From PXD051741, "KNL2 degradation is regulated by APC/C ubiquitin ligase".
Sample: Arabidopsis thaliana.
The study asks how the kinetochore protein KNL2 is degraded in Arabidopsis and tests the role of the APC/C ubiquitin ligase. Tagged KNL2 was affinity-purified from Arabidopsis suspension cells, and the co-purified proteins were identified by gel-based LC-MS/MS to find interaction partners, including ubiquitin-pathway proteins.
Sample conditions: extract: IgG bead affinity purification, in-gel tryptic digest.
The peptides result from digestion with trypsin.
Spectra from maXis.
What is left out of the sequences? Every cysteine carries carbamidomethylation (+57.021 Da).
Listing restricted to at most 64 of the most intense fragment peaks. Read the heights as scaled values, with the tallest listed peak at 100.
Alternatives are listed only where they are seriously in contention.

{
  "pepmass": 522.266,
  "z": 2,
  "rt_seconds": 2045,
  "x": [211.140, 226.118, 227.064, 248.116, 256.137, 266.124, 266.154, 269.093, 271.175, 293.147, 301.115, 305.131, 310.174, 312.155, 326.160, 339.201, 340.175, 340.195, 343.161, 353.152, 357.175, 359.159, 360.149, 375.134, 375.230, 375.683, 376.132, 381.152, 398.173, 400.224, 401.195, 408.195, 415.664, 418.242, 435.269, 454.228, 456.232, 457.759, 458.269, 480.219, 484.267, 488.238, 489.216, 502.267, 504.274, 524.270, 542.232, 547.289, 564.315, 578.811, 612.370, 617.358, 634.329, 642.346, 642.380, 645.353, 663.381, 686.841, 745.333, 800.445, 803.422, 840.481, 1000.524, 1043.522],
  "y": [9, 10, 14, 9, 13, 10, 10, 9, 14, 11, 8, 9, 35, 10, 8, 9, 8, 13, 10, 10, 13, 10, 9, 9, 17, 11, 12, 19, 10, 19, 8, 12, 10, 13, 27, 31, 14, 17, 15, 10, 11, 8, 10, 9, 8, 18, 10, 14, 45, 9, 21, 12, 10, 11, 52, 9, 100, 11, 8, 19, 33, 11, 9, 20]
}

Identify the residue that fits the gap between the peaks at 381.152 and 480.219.
Gap: 99.067 | Match: valine (V) | Residue mass: 99.068

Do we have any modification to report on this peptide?
No, none.

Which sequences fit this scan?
{"DGAHVEFLR": "98%"}

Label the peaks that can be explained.
internal-GAH 266.124, y2-NH3 271.175, b6++ 305.131, b4 381.152, y3-NH3 418.242, y3 435.269, y8-NH3++ 456.232, b5 480.219, y4-NH3 547.289, y4 564.315, y5 663.381, y6 800.445, prec 1043.522